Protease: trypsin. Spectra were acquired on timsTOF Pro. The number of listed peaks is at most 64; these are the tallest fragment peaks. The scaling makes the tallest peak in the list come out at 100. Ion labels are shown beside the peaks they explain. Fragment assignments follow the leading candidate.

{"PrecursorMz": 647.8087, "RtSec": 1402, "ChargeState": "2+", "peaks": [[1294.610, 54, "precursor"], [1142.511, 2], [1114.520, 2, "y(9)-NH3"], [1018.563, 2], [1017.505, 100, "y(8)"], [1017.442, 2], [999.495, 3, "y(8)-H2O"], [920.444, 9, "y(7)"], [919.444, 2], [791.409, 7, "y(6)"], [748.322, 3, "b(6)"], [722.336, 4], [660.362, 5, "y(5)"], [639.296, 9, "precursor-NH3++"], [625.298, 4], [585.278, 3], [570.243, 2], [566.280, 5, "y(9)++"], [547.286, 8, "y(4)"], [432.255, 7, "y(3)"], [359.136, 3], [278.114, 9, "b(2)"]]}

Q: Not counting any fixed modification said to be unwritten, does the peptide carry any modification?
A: No modification to report.

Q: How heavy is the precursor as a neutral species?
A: The m/z less the proton mass (1.00728), all multiplied by 2, is 1293.603 Da.

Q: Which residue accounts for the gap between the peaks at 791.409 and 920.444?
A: The step is 129.035; glutamate (E) has residue mass 129.043 and matches it.

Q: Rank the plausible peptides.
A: YNPEMLDKER
Probability: 99%

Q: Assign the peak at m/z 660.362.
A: At m/z 660.362 the ion is y(5), which denotes the last 5 residues (LDKER), charge 1+.

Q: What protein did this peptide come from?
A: GTPase Obg (obg, A5FMX0), residues 269 to 278.